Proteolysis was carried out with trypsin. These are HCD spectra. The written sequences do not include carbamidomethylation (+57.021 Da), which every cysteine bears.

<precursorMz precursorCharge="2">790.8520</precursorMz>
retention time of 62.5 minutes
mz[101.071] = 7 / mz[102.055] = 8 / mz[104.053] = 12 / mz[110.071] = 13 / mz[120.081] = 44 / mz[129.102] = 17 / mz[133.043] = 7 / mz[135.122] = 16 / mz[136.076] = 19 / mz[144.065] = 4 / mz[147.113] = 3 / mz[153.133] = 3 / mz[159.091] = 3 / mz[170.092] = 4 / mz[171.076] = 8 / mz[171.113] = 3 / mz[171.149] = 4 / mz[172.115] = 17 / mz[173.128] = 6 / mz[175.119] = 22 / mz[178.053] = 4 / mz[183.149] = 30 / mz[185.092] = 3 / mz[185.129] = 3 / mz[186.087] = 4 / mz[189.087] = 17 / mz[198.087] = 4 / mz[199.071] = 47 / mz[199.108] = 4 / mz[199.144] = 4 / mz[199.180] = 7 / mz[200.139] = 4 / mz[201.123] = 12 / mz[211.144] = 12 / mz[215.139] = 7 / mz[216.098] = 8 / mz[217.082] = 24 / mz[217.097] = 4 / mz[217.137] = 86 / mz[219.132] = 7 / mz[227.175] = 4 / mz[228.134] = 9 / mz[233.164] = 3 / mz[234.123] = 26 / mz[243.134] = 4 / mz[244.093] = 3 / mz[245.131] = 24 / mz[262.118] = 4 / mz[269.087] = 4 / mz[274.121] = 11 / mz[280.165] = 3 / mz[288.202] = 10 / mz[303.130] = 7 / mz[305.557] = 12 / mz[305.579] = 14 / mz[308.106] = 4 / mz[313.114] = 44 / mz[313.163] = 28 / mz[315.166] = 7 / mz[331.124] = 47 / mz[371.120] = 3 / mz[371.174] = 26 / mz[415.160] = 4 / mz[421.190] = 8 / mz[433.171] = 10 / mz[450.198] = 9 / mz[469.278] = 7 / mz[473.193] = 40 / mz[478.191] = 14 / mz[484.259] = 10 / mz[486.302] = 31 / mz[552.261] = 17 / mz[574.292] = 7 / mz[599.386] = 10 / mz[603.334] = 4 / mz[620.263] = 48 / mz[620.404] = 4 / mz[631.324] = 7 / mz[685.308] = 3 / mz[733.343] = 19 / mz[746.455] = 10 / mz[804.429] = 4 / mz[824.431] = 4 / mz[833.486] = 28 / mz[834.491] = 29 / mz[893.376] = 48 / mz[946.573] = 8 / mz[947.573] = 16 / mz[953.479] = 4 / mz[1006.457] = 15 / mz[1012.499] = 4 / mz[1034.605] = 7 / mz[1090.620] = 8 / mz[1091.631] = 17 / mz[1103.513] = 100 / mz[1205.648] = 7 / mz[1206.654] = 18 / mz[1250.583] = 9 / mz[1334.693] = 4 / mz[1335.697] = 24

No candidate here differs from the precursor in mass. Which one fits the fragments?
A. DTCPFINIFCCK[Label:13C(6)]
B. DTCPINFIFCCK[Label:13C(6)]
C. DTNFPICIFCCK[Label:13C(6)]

C, which is DTNFPICIFCCK[Label:13C(6)]. Compare the matched b and y ions: 6 for A, 6 for B and 13 for C.

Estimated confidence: high
Labelled peaks: imm. F 120.081, imm. C(cam) 133.043, y(1)-H2O 135.122, y(1) 153.133, PI-CO internal 183.149, a(2) 189.087, TN-H2O internal 198.087, b(2)-H2O 199.071, PI internal 211.144, TN internal 216.098, b(2) 217.082, NF-CO internal 234.123, NF internal 262.118, IC internal 274.121, a(3) 303.130, FC internal 308.106, b(3)-H2O 313.114, y(2) 313.163, b(3) 331.124, PIC internal 371.174, CIF internal 421.190, a(4) 450.198, y(3) 473.193, b(4) 478.191, PICI internal 484.259, y(8)^2 552.261, y(4) 620.263, PICIF internal 631.324, y(5) 733.343, y(6) 893.376, y(7) 1006.457, y(8) 1103.513, y(9) 1250.583